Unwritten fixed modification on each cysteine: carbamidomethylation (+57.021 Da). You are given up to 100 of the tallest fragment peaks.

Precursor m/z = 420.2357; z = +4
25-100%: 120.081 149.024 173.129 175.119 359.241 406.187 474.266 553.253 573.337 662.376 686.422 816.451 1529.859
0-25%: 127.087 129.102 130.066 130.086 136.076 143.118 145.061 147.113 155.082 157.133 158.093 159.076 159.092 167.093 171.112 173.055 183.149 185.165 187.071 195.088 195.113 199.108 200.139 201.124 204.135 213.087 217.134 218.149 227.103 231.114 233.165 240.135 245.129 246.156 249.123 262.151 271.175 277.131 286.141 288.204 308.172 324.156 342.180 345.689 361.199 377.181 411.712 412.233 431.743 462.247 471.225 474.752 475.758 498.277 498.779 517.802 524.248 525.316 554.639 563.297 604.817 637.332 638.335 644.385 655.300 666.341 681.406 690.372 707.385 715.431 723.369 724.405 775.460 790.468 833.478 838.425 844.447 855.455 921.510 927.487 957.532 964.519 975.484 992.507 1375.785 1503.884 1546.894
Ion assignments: 158.093 = y1-NH3 | 175.119 = y1 | 271.175 = y2-NH3 | 286.141 = b4-NH3++ | 288.204 = y2 | 308.172 = int(IGH) | 359.241 = y3 | 474.266 = y4 | 573.337 = y5 | 686.422 = y6 | 838.425 = b7-NH3 | 855.455 = b7 | 964.519 = a8 | 975.484 = b8-NH3 | 992.507 = b8 | 1375.785 = y12 | 1529.859 = y13-NH3 | 1546.894 = y13
Possible peptides: {"MK(+43.01)ERPIGHLVDALR": "65%", "(+43.01)-MKERPIGHLVDALR": "25%"}
Localization is not certain.
Protein: 3-phosphoshikimate 1-carboxyvinyltransferase (aroA, A0AAW6S159) | Residues: 121-134 | Observed mass: 1676.914 Da

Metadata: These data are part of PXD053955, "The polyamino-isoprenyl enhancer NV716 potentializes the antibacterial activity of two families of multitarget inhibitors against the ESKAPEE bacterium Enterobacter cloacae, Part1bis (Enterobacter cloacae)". The material is from Enterobacter cloacae. Conditions of this sample: strain: ATCC 23355; material: cell lysate; extract: streptavidin enrichment of click-labelled proteins. The proteins were cleaved with trypsin. For these measurements the instrument was Q Exactive Plus. Where isotope peaks gave a fragment's charge, it was converted to its singly charged m/z.